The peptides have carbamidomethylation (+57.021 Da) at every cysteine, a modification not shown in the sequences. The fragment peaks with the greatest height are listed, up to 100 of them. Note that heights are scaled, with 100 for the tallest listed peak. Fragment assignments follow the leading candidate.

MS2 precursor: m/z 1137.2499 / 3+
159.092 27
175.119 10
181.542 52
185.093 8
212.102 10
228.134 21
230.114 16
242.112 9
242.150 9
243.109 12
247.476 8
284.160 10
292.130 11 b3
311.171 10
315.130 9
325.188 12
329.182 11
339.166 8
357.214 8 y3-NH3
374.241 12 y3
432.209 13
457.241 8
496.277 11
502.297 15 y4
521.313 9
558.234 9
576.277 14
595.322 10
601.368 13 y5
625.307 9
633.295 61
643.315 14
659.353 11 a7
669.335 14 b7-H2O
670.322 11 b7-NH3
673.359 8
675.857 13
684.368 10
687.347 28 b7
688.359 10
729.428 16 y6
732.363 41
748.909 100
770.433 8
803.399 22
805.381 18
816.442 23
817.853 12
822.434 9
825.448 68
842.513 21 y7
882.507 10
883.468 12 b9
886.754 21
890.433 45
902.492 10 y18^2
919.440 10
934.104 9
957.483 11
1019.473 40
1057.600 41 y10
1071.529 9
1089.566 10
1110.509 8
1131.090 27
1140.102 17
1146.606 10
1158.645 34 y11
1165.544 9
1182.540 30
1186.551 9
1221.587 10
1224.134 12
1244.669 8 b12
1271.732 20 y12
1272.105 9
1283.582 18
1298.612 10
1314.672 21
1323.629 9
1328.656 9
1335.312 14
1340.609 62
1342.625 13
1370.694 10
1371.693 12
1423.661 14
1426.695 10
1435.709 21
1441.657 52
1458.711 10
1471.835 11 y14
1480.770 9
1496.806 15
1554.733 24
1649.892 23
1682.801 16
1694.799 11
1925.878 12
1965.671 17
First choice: FSGAPNLPVYVVDCSSSGTSILTGSAIQVQNIK
Estimated confidence: highly likely
Precursor mass error: +1.3 ppm
Matched intensity: 17%
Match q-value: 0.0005
Source protein: Structural maintenance of chromosomes flexible hinge domain-containing protein 1 (SMCHD1, A6NHR9)
Precursor neutral mass: 3408.728 Da
Order not shown by the fragments: F1-G3, A4-L7, P8-V9, Y10-V12, D13-S15, S16-T19, S20-I21, G24-A26, N31-K33

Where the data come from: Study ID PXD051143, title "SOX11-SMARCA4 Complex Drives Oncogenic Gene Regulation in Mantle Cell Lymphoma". The sample under study is from Homo sapiens. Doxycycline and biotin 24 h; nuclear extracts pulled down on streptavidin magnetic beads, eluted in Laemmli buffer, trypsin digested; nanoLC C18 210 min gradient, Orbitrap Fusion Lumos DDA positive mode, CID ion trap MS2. Experimental condition: strain: JVM2; material: nuclear protein extract; genotype: BioID2 only (control); treatment: doxycycline 0.1 ug/mL and biotin 50 uM; time: 24 h; extract: streptavidin pull-down of biotinylated proteins. The digestion used trypsin. Measured on Orbitrap Fusion Lumos (HCD).